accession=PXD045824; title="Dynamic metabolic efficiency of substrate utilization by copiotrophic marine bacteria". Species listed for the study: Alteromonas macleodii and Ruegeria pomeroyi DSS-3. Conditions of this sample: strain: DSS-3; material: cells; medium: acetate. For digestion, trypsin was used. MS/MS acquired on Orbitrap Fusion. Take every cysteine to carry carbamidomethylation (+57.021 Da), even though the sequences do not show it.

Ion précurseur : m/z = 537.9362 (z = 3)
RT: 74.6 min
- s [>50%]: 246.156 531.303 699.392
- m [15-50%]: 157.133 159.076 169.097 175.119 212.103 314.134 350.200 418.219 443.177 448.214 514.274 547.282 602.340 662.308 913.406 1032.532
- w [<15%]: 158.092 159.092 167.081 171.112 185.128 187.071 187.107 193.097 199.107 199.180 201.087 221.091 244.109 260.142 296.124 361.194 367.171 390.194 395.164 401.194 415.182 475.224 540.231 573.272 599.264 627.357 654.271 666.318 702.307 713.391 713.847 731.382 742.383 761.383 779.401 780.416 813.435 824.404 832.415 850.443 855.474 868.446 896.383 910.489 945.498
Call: MKPTDEPNPALGWR
Probability: 0.99
Theoretical neutral mass: 1610.7875 Da | Share of listed intensity explained: 64% | Cleavages seen: 10 of 13 | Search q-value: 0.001 | Protein: phosphoenolpyruvate--protein phosphotransferase (SPO3034, Q5LP18) | Neutral mass: 1610.787 Da | Specificity: one end was not made by the enzyme | Stretches of unproven order: M1-K2, P3-D5
Annotated peaks:
- 699.392: y6
- 531.303: y4
- 418.219: y3
- 157.133: internal AL-CO
- 602.340: y5
- 175.119: y1
- 443.177: internal PTDE
- 350.200: y6++
- 913.406: b8
- 212.103: internal PN
- 314.134: internal PTD
- 514.274: y4-NH3
- 169.097: internal PA
- 654.271: internal PTDEPN
- 260.142: b2
- 910.489: y8
- 185.128: internal AL
- 159.092: immonium W
- 702.307: b6
- 171.112: internal LG
- 296.124: internal PTD-H2O
- 158.092: y1-NH3
- 199.107: internal PT
- 896.383: b8-NH3
- 573.272: b5
- 813.435: y7
- 244.109: internal GW
- 361.194: y2
- 540.231: internal PTDEP
- 401.194: y3-NH3